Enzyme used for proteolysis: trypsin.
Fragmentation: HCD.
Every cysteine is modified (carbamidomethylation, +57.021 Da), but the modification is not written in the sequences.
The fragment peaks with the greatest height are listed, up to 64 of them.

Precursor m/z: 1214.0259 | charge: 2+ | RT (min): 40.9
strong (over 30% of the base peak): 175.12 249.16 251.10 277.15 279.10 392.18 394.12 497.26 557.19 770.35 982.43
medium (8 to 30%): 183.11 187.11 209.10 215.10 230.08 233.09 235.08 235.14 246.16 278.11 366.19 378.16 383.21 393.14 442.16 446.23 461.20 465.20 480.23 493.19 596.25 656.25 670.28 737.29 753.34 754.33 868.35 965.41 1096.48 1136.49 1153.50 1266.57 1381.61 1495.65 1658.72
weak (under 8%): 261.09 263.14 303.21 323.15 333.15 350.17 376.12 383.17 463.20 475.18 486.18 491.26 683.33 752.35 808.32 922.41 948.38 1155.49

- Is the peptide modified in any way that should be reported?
  Modifications to report: none.

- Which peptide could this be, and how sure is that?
  IYDYDVYNDLGNPDSGENHAR
Estimated confidence: 99%
Lower-ranked matches: n/a

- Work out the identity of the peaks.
  175.12 is y1; 246.16 is y2; 383.21 is y3; 497.26 is y4; 683.33 is y6; 770.35 is y7; 982.43 is y9; 1096.48 is y10; 1153.50 is y11; 1266.57 is y12; 1381.61 is y13; 1495.65 is y14; 1658.72 is y15; 277.15 is b2; 392.18 is b3; 670.28 is b5; 366.19 is y3-NH3; 480.23 is y4-NH3; 752.35 is y7-H2O; 753.34 is y7-NH3; 868.35 is y8-NH3; 965.41 is y9-NH3; 1136.49 is y11-NH3; 249.16 is a2; 187.11 is DV-CO internal; 209.10 is HA internal; 215.10 is DV internal; 230.08 is ND internal; 235.14 is VY-CO internal; 251.10 is YD-CO internal; 263.14 is VY internal; 278.11 is YN internal; 279.10 is YD internal; 323.15 is NHA internal; 378.16 is YDV internal; 393.14 is YND internal; 394.12 is DYD internal; 442.16 is YDY internal; 486.18 is PDSGE internal; 493.19 is DYDV internal; 557.19 is YDYD internal

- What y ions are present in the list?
  y1, y2, y3, y4, y6, y7, y9, y10, y11, y12, y13, y14 and y15.